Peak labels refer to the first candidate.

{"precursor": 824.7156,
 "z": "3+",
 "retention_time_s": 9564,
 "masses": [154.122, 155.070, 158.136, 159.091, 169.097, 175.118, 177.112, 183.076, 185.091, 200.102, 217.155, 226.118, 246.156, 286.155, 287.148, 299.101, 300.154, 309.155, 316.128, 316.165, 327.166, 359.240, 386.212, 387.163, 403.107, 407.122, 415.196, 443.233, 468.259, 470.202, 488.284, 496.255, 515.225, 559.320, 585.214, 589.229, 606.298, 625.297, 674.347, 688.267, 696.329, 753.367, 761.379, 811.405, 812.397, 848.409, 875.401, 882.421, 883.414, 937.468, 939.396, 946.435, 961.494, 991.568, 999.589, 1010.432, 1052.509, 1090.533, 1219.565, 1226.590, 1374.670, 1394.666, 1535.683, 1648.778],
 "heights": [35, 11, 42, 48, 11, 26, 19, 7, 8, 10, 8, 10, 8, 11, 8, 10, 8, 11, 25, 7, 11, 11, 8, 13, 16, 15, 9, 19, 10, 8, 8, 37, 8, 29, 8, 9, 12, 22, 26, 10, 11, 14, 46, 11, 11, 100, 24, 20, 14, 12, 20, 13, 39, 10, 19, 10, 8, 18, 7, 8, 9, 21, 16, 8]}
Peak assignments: 175.118 y1; 246.156 y2; 359.240 y3; 488.284 y4; 559.320 y5; 674.347 y6; 761.379 y7; 848.409 y8; 961.494 y9; 1090.533 y10; 1219.565 y11; 1535.683 y15; 1648.778 y16; 496.255 b4; 625.297 b5; 696.329 b6; 937.468 b8; 468.259 a4; 200.102 internal-AQ; 286.155 internal-VW; 316.128 internal-WE; 387.163 internal-WEA; 415.196 internal-VWE; 515.225 internal-WEAQ; 159.091 imm. W
Best match: [Gln->pyro-Glu]-QVVWEAQLGGSDEELSSDAELAR [high]
PTMs: cyclisation to pyroglutamate on the N-terminus | Elemental formula: C105H162N28O41 | Intensity explained: 52% | Bond coverage: 16 of 22 | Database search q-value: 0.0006 | From protein: Uncharacterized protein (CHLRE_12g535350v5, A0A2K3D540) | Species: Chlamydomonas reinhardtii | Neutral mass: 2471.125 Da | Order taken from the database: Q1-W4, G9-D12

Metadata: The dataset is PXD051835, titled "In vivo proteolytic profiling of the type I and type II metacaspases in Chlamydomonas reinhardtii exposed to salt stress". The origin of the sample is Chlamydomonas reinhardtii. The study maps in vivo protease substrates of the two metacaspases (type I and type II) of the green alga Chlamydomonas reinhardtii under standard conditions and salt stress. Wild type and each metacaspase mutant were differentially labelled at protein N-termini, mixed 1:1, and N-terminal peptides enriched, giving four mixed samples (two mutants by two conditions). Sample conditions: material: cells; extract: N-terminal peptides enriched by strong cation exchange; mix: wild type (light label) and metacaspase mutant (heavy label). Enzyme: trypsin. Instrument: Q Exactive HF (fragmentation by HCD).